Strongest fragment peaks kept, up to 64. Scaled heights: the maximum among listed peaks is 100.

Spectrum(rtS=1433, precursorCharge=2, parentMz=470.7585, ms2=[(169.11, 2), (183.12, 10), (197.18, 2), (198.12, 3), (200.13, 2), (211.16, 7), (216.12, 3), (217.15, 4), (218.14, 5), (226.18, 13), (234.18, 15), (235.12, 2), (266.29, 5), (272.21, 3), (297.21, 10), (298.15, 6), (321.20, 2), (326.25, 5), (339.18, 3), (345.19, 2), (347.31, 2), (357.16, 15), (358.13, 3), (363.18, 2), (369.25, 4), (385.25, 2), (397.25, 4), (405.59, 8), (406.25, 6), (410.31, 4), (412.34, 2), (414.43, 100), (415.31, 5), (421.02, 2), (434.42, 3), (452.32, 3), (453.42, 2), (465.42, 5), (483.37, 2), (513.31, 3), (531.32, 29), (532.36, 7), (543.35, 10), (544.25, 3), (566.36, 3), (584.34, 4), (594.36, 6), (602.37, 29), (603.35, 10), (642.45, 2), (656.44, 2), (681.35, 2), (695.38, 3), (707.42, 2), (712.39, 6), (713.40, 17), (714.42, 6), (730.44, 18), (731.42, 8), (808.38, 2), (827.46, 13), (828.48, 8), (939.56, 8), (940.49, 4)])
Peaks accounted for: y2+ +SK 234.18, y3+ +E 363.18, y5+ +PA 531.32, y6+ +A 602.37, y7+ +Q 730.44, y8+ +P 827.46, y8++ 414.43, b2+ +LP 211.16, b3+ +Q 339.18, b4+ +A 410.31, b7+ +PAE 707.42, y2-H2O+ 216.12, y2-NH3+ 217.15, y3-H2O+ 345.19, y5-H2O+ 513.31, y6-H2O+ 584.34, y7-H2O+ 712.39, y7-NH3+ 713.40, b3-H2O+ 321.20, a2+ 183.12, y5+ iso1 532.36, y6+ iso1 603.35, y7-NH3+ iso1 714.42, y7+ iso1 731.42, y8+ iso1 828.48
Candidate sequences:
- LPQAPAESK [0.99]
Modified residues: none
Calculated monoisotopic mass: 939.5025 Da
Share of listed intensity explained: 65%
Backbone bonds with an ion: 6 of 8
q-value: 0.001
Neutral mass: 939.502 Da

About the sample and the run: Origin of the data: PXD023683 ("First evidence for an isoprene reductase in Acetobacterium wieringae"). Recorded for this sample: organism: enrichment culture (Acetobacterium wieringae and Comamonas sp.); material: cells; medium: H2/bicarbonate minimal medium; treatment: no isoprene; time: 10 days. Digested with trypsin. How were the spectra acquired? On Orbitrap Fusion Lumos, using HCD. Fragment tolerance: 0.5 m/z.